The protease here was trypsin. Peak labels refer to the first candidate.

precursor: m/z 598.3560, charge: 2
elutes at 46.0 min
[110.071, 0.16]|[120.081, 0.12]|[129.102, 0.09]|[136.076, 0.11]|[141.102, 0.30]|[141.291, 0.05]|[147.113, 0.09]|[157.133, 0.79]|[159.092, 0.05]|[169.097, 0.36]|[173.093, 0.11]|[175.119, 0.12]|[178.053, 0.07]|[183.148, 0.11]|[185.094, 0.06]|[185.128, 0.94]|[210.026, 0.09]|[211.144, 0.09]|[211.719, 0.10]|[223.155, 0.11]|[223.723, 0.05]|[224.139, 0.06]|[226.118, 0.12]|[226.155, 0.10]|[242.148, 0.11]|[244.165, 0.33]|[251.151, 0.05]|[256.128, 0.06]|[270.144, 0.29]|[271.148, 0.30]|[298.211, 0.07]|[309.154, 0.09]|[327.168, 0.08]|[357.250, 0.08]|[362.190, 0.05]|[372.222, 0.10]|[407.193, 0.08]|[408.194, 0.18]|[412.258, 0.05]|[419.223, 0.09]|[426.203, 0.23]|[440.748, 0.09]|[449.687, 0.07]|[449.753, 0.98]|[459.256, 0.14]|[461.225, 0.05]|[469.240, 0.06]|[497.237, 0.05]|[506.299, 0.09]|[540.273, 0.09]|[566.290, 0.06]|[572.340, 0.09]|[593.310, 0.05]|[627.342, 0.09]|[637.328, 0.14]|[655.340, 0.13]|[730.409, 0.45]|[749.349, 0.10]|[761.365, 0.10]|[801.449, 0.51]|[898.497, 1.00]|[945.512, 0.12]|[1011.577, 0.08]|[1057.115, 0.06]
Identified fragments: 129.102: y1-18, 141.102: int. PA-28, 147.113: y1, 157.133: a2, 169.097: int. PA, 183.148: int. LP-28, 185.128: b2, 211.144: int. LP, 226.118: int. PAG, 226.155: y2-18, 244.165: y2, 298.211: b3, 327.168: int. PAGT, 372.222: y4, 440.748: y10-18(2+), 449.753: y10(2+), 459.256: y5, 506.299: y11(2+), 572.340: y6, 730.409: y8, 801.449: y9, 898.497: y10, 1011.577: y11
Ranking:
#1 AILPAGTLSGAPK [almost certain]
Modified residues: none | Calculated monoisotopic mass: 1194.6972 Da | Precursor error: +0.2 ppm | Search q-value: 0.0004 | Observed mass: 1194.697 Da | Stretches of unproven order: A1-I2, G6-T7, G10-A11